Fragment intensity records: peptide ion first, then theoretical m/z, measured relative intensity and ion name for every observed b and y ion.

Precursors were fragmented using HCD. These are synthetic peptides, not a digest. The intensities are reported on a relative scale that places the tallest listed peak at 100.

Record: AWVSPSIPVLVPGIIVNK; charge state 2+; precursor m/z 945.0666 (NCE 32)
[147.113, 2] <y1>
[258.124, 64] <b2>
[261.156, 8] <y2>
[357.192, 20] <b3>
[360.224, 7] <y3>
[444.224, 19] <b4>
[473.308, 8] <y4>
[541.277, 2] <b5>
[574.874, 6] <y11++>
[586.392, 2] <y5>
[628.309, 4] <b6>
[631.416, 2] <y12++>
[740.466, 100] <y7>
[766.974, 1] <y15++>
[839.535, 12] <y8>
[937.514, 1] <b9>
[952.619, 8] <y9>
[1051.687, 2] <y10>
[1148.740, 92] <y11>
[1261.824, 3] <y12>
[1348.856, 2] <y13>
[1445.909, 13] <y14>
[1532.941, 4] <y15>

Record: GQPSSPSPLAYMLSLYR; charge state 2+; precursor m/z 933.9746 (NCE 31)
[175.119, 10] <y1>
[186.087, 28] <b2>
[283.140, 5] <b3>
[338.182, 2] <y2>
[370.172, 2] <b4>
[451.266, 3] <y3>
[457.204, 3] <b5>
[538.298, 11] <y4>
[613.834, 20] <y10++>
[651.382, 10] <y5>
[657.350, 3] <y11++>
[705.876, 17] <y12++>
[749.392, 14] <y13++>
[782.423, 15] <y6>
[841.435, 77] <y15++>
[945.486, 30] <y7>
[1016.523, 26] <y8>
[1129.607, 6] <y9>
[1226.660, 55] <y10>
[1313.692, 14] <y11>
[1410.745, 100] <y12>
[1497.777, 20] <y13>
[1584.809, 9] <y14>
[1681.862, 18] <y15>

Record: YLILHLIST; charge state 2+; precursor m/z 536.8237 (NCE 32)
[120.066, 51] <y1>
[207.098, 78] <y2>
[277.155, 68] <b2>
[377.237, 7] <b6++>
[390.239, 16] <b3>
[570.325, 25] <y5>
[640.382, 61] <b5>
[683.409, 21] <y6>
[753.466, 100] <b6>
[796.493, 44] <y7>
[866.550, 35] <b7>
[909.577, 18] <y8>
[953.582, 10] <b8>

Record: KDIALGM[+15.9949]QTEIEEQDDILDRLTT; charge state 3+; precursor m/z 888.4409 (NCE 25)
[120.066, 26] <y1>
[221.113, 57] <y2>
[244.129, 12] <b2>
[334.197, 4] <y3>
[357.213, 34] <b3>
[428.250, 43] <b4>
[437.229, 3] <b8++>
[487.752, 14] <b9++>
[490.298, 31] <y4>
[541.334, 89] <b5>
[552.274, 42] <b10++>
[595.307, 16] <y10++>
[598.356, 10] <b6>
[605.325, 68] <y5>
[608.816, 20] <b11++>
[659.828, 6] <y11++>
[673.337, 30] <b12++>
[718.409, 100] <y6>
[724.349, 4] <y12++>
[737.858, 23] <b13++>
[745.391, 22] <b7>
[801.888, 15] <b14++>
[831.493, 29] <y7>
[859.401, 13] <b15++>
[873.450, 20] <b8>
[916.915, 30] <b16++>
[946.520, 44] <y8>
[959.966, 5] <y16++>
[973.457, 15] <b17++>
[974.498, 18] <b9>
[1029.999, 3] <b18++>
[1061.547, 54] <y9>
[1087.512, 5] <b19++>
[1103.540, 62] <b10>
[1165.563, 33] <b20++>
[1189.606, 22] <y10>
[1216.624, 34] <b11>
[1222.105, 44] <b21++>
[1272.629, 10] <b22++>
[1318.649, 12] <y11>
[1345.667, 14] <b12>
[1447.691, 4] <y12>

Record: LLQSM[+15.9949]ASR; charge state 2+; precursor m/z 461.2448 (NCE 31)
[175.119, 36] <y1>
[227.175, 36] <b2>
[262.151, 9] <y2>
[333.188, 13] <y3>
[348.161, 11] <y6++>
[355.234, 4] <b3>
[404.703, 15] <y7++>
[480.223, 9] <y4>
[567.255, 65] <y5>
[695.314, 100] <y6>
[808.398, 20] <y7>

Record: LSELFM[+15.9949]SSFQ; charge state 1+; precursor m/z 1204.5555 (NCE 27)
[147.076, 7] <y1>
[201.123, 7] <b2>
[294.145, 21] <y2>
[330.166, 57] <b3>
[381.177, 8] <y3>
[443.250, 48] <b4>
[468.209, 17] <y4>
[590.318, 67] <b5>
[615.244, 94] <y5>
[737.354, 92] <b6>
[762.313, 100] <y6>
[824.386, 61] <b7>
[875.397, 89] <y7>
[911.418, 56] <b8>
[1004.439, 19] <y8>
[1058.486, 43] <b9>

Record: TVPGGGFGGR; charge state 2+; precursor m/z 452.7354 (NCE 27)
[175.119, 1] <y1>
[201.123, 7] <b2>
[289.162, 1] <y3>
[352.677, 100] <y8++>
[436.230, 1] <y4>
[493.252, 2] <y5>
[550.273, 8] <y6>
[607.295, 22] <y7>
[704.347, 28] <y8>

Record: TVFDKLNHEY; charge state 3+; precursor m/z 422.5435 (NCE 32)
[182.081, 100] <y1>
[201.123, 55] <b2>
[311.124, 7] <y2>
[402.206, 40] <y6++>
[448.183, 59] <y3>
[459.719, 38] <y7++>
[533.254, 70] <y8++>
[562.226, 50] <y4>
[582.788, 6] <y9++>
[675.310, 54] <y5>
[803.405, 48] <y6>
[918.432, 45] <y7>